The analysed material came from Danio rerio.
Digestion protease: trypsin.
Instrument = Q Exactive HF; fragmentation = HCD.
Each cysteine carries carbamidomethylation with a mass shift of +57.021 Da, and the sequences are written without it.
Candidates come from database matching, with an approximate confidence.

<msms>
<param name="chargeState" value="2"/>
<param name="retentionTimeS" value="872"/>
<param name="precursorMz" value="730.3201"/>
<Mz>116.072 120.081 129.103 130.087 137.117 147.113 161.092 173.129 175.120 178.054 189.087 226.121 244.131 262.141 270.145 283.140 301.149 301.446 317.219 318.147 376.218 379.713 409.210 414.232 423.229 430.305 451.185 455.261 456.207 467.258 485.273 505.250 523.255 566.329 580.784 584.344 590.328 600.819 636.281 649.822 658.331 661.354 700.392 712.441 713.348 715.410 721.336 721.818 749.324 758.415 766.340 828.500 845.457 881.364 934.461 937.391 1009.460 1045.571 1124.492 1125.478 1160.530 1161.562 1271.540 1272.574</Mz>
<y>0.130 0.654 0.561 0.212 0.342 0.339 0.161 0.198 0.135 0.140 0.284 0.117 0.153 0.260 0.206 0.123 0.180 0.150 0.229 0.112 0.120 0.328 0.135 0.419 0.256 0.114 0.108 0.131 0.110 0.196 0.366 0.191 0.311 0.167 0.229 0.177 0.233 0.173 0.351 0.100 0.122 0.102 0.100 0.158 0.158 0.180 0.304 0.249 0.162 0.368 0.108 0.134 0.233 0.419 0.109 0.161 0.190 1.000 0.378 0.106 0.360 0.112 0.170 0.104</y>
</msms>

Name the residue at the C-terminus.
Lysine, symbol K.

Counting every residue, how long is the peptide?
Its length is 12 residues.

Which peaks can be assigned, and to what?
y1 +K (147.113); y2 +D (262.141); y3 +F (409.210); y4 +N (523.255); y6 +QD (766.340); y7 +D (881.364); y8 +K (1009.460); y9 +D (1124.492); y10 +F (1271.540); y10²⁺ (636.281); b2 +ST (189.087); b4 +FD (451.185); b8 (937.391); y1-H2O (129.103); y1-NH3 (130.087); y2-H2O (244.131); b3-H2O (318.147); a2 (161.092); parent-NH3²⁺ (721.818); imm F (120.081)

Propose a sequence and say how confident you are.
STFDKDQDNFDK - 99%

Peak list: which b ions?
b2, b4 and b8.

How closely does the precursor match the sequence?
Theoretical m/z 730.3204; mass error -0.4 ppm.

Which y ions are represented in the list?
y1, y2, y3, y4, y6, y7, y8, y9 and y10.

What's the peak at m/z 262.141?
The peak at m/z 262.141 comes from y2, that is, the last 2 residues (DK), charge 1+.